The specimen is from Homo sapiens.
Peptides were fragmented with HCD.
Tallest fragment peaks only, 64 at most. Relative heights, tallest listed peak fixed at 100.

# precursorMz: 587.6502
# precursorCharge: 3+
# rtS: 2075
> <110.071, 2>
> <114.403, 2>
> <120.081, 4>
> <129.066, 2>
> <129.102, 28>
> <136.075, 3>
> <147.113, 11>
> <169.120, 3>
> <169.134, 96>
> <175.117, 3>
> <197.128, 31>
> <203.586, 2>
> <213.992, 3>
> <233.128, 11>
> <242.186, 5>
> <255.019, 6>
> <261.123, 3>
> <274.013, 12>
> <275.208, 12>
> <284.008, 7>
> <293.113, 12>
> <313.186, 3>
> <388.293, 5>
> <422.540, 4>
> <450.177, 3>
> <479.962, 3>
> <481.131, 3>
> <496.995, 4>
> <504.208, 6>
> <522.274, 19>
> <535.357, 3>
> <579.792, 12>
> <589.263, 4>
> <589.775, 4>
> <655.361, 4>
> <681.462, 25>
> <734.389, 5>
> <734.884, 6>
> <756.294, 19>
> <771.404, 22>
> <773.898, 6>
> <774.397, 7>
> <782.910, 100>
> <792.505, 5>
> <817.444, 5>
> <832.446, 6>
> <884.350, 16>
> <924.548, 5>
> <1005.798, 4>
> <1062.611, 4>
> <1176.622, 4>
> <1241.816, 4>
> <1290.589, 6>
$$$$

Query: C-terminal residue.
The residue is lysine (K).

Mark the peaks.
  147.113 y(1) +K
  275.208 y(2) +K
  388.293 y(3) +L
  681.462 y(6) +PPV
  924.548 y(8) +DQ
  1176.622 y(10) +DH
  734.389 y(12)^2 +YQ
  782.910 y(13)^2 +P
  522.274 y(13)^3
  832.446 y(14)^2 +V
  197.128 b(2) +PV
  589.263 b(10)^2
  129.102 y(1)-H2O
  792.505 y(7)-NH3
  773.898 y(13)-H2O^2
  774.397 y(13)-NH3^2
  169.134 a(2)
  233.128 PY-CO internal
  242.186 LK internal
  261.123 PY internal
  504.208 PYQD internal
  535.357 PPVLK internal
  756.294 PYQDHD internal
  110.071 Imm-H
  136.075 Imm-Y

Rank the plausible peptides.
PVPYQDHDQPPVLKK (0.99)